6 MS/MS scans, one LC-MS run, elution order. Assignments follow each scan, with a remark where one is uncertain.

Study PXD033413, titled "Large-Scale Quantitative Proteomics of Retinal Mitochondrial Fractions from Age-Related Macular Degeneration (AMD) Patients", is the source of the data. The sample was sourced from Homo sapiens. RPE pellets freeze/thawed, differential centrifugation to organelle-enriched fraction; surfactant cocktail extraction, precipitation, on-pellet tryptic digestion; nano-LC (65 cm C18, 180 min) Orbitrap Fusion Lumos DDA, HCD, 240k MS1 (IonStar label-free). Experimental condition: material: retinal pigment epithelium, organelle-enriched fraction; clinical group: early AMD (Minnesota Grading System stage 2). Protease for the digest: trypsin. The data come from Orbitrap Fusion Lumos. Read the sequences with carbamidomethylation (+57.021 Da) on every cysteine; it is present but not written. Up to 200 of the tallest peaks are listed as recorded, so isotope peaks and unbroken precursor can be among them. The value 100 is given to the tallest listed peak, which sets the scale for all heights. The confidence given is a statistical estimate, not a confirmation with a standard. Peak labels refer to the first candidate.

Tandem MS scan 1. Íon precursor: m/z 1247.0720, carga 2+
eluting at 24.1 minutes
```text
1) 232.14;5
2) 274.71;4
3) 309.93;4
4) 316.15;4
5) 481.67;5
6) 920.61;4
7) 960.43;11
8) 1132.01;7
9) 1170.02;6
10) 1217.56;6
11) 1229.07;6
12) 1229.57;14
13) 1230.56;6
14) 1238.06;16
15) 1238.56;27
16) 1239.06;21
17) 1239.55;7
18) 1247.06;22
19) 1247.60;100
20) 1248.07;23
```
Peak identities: y2 232.14, b9 960.43, y20-NH3²⁺ 1132.01, parent-H2O²⁺ 1238.06, parent-H2O²⁺+i 1238.56, parent-H2O²⁺+2i 1239.06
Putative IDs: {"GRCEAVTADSRPHSPQYPHDGR": 0.60}

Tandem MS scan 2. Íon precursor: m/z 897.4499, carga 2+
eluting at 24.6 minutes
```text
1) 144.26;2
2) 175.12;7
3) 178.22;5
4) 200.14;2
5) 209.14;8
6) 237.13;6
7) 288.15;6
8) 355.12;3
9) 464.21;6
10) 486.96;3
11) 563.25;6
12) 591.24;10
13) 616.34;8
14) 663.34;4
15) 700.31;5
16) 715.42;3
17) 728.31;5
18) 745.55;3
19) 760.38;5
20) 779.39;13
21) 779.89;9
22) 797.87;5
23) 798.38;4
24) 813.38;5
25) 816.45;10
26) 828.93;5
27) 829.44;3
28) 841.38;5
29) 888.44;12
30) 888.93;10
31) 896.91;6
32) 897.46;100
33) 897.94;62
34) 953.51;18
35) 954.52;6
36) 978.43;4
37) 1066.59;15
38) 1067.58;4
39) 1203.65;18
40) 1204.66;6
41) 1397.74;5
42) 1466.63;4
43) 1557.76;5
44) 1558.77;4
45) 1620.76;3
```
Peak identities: y1 175.12, y6 616.34, y7 715.42, y8 816.45, y9 953.51, y10 1066.59, y11 1203.65, y13 1397.74, y14 1557.76, y14²⁺ 779.39, y15²⁺ 828.93, b2 237.13, b5 591.24, b6 728.31, b7 841.38, b8 978.43, a2 209.14, a5 563.25, a6 700.31, parent-H2O²⁺ 888.44, parent²⁺ 897.46, CGH internal 355.12, y14²⁺+i 779.89, y15²⁺+i 829.44, y9+i 954.52, y11+i 1204.66, y14+i 1558.77
Putative IDs: {"HVCGHHLHTVGGVVER": 0.99}
From protein: RELT-like protein 1 (RELL1, Q8IUW5)
Location: 174-189

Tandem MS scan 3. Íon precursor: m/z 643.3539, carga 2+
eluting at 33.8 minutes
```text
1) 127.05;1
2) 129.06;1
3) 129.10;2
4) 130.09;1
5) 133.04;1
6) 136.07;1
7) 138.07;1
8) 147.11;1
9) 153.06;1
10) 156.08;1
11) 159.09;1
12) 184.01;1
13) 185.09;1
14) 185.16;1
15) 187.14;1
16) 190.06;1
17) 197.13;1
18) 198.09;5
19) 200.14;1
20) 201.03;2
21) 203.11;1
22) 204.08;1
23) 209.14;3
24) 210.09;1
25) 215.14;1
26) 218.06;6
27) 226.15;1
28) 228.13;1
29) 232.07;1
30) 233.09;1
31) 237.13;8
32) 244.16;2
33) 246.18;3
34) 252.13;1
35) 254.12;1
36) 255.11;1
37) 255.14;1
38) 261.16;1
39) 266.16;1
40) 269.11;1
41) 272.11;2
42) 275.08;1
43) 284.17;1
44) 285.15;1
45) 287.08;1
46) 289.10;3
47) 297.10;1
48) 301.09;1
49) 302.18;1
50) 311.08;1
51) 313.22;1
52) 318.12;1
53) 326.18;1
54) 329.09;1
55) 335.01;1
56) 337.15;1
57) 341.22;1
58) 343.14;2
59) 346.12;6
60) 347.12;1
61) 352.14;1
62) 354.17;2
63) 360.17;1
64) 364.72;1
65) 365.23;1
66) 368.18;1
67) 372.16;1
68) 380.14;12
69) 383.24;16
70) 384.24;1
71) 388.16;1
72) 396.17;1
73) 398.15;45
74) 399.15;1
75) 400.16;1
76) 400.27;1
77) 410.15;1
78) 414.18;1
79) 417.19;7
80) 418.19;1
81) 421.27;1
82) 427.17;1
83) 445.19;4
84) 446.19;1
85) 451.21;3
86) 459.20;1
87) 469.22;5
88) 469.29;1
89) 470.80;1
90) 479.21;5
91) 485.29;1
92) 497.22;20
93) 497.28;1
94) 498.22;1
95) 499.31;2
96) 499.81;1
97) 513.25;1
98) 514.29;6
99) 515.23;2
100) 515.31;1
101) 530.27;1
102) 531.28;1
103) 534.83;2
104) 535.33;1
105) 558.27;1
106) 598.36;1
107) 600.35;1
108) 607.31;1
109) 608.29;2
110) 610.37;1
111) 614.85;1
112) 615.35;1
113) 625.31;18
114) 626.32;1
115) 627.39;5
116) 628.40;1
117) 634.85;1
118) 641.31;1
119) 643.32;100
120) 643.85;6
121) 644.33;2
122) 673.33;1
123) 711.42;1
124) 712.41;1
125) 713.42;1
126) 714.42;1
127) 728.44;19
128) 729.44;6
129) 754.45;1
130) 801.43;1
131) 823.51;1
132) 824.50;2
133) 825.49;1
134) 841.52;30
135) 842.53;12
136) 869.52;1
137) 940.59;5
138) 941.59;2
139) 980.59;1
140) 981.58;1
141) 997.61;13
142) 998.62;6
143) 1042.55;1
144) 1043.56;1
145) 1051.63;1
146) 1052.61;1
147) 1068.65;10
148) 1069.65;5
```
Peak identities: y1 147.11, y2 261.16, y7 869.52, y8 997.61, y8²⁺ 499.31, b2 289.10, b3 417.19, y1-H2O 129.10, y1-NH3 130.09, y6-H2O 754.45, y8-NH3 980.59, b3-NH3 400.16, b4-NH3 497.22, parent-NH3²⁺ 634.85, immonium C(cam) 133.04, b3+i 418.19, b4-NH3+i 498.22, y8²⁺+i 499.81, y8+i 998.62
Putative IDs: {"QCKPLLERNK": 0.85}
From protein: Janus kinase and microtubule-interacting protein 2 (JAKMIP2, Q96AA8)
Location: 322-331

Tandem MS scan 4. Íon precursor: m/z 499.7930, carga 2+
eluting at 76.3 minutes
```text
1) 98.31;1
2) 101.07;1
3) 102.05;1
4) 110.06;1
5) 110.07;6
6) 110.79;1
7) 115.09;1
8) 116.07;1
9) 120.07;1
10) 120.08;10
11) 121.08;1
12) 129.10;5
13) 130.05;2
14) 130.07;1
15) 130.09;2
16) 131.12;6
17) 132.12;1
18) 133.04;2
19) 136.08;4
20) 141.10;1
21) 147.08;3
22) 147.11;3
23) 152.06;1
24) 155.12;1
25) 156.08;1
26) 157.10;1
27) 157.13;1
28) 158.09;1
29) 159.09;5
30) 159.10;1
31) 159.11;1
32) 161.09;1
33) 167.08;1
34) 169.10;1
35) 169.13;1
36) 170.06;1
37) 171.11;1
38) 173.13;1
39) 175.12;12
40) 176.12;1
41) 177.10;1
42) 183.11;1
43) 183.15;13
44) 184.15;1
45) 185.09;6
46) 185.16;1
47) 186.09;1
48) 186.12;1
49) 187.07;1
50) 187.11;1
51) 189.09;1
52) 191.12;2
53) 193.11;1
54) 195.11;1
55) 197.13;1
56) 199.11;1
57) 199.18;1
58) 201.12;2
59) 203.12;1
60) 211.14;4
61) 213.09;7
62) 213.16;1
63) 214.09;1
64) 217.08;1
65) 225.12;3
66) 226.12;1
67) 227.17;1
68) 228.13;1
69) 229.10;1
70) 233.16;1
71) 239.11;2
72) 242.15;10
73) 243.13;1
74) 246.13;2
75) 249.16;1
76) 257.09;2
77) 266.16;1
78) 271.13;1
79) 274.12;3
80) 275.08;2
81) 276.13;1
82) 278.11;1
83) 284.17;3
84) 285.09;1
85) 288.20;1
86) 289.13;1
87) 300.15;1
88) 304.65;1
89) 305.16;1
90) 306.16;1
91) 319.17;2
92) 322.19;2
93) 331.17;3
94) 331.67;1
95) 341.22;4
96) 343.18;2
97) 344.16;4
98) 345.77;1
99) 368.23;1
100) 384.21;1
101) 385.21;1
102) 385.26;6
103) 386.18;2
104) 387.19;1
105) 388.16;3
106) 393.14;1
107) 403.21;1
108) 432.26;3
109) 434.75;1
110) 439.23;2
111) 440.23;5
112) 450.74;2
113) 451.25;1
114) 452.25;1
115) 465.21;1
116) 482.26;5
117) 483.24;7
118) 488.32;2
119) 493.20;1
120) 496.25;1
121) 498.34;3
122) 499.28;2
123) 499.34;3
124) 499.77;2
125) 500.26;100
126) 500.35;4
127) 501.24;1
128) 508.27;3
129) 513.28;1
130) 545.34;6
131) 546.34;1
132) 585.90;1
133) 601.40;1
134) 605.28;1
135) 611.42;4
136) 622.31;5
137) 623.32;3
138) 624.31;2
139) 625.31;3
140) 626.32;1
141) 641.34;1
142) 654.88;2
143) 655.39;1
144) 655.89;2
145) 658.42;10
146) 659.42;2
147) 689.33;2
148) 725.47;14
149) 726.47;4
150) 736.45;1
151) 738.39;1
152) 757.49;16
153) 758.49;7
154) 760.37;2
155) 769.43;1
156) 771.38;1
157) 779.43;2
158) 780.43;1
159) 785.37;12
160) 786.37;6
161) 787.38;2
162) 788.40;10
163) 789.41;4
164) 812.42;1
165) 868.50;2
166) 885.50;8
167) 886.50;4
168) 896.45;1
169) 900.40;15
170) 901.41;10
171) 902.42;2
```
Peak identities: y1 175.12, y2 288.20, y3 385.26, y5 611.42, y6 725.47, y7 885.50, b2 274.12, b3 388.16, y1-NH3 158.09, y3-NH3 368.23, b4-H2O 483.24, a2 246.13, immonium C(cam) 133.04, y1+i 176.12, y6+i 726.47, y7+i 886.50
Putative IDs: {"ICNLLPIR": 0.99}
From protein: 1-acylglycerol-3-phosphate O-acyltransferase PNPLA3 (PNPLA3, Q9NST1)
Location: 342-349

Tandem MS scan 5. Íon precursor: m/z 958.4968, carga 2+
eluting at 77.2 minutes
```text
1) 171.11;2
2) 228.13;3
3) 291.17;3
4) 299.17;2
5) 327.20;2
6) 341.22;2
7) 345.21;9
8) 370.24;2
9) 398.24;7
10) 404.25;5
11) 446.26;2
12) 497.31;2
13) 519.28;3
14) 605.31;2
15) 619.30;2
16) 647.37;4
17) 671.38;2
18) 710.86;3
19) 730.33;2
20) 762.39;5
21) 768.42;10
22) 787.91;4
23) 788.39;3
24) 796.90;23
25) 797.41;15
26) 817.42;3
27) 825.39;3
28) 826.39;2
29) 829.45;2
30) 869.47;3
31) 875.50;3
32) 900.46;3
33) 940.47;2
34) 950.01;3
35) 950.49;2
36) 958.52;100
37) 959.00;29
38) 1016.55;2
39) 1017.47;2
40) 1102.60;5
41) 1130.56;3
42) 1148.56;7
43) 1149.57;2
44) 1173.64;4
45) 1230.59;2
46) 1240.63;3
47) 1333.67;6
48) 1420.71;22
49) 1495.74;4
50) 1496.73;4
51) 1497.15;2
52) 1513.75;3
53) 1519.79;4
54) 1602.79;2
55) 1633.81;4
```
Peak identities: y3 345.21, y4 446.26, y6 671.38, y7 768.42, y8 869.47, y9 1016.55, y11 1240.63, y14 1495.74, y15²⁺ 796.90, b9 900.46, b11 1148.56, y3-H2O 327.20, y15-H2O²⁺ 787.91, y15-NH3²⁺ 788.39, b11-H2O 1130.56, y15²⁺+i 797.41, b11+i 1149.57
Putative IDs: {"(pyro)-QVLPPGTSHFTPPQTPTK": 0.99}
From protein: Caskin-1 (CASKIN1, Q8WXD9)
Location: 765-782
Probable second peptide in the scan: VALNVSCANLLDKDIGSK, 2+, precursor 959.01. Ions: b2 171.11, y3 291.17, b4 398.24, y4 404.25, b5 497.31, y5 519.28, y7 762.39, y11 1173.64, y12 1333.67, y13 1420.71, y14 1519.79, y15 1633.81

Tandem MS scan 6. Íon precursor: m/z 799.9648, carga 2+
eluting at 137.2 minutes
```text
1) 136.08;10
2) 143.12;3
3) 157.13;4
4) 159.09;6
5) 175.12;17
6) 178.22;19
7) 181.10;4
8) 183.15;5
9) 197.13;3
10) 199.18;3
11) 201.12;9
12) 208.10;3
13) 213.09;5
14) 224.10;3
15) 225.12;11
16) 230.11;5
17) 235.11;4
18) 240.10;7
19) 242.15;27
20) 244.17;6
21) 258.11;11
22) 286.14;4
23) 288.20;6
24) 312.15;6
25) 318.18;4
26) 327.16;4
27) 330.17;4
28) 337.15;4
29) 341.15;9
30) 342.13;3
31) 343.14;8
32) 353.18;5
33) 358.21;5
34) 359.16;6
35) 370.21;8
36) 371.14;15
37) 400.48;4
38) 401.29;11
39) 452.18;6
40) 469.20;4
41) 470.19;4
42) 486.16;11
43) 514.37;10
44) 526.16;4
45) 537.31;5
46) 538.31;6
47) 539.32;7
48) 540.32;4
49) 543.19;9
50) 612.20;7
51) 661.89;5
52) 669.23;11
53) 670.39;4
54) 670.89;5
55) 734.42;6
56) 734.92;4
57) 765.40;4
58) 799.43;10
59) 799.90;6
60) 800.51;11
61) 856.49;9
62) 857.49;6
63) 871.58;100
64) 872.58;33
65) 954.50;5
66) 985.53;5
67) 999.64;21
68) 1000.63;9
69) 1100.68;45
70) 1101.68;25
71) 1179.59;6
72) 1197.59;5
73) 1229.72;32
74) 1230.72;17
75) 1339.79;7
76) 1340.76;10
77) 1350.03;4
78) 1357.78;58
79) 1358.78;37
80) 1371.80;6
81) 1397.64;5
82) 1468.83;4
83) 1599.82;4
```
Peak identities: y1 175.12, y2 288.20, y3 401.29, y4 514.37, y7 871.58, y8 999.64, y9 1100.68, y10 1229.72, y11 1357.78, b2 242.15, b3 370.21, y11-NH3 1340.76, y11-H2O²⁺ 670.39, y12-H2O²⁺ 734.42, b2-NH3 225.12, b3-NH3 353.18, TQ internal 230.11, QE-H2O internal 240.10, QE internal 258.11, TQP internal 327.16, QET-H2O internal 341.15, PFL internal 358.21, QET internal 359.16, y11-H2O²⁺+i 670.89, y12-H2O²⁺+i 734.92, y7+i 872.58, y9+i 1101.68, y10+i 1230.72, y11+i 1358.78
Putative IDs: {"LQQETQPFLLLLR": 0.99}
From protein: Cullin-9 (CUL9, Q8IWT3)
Location: 988-1000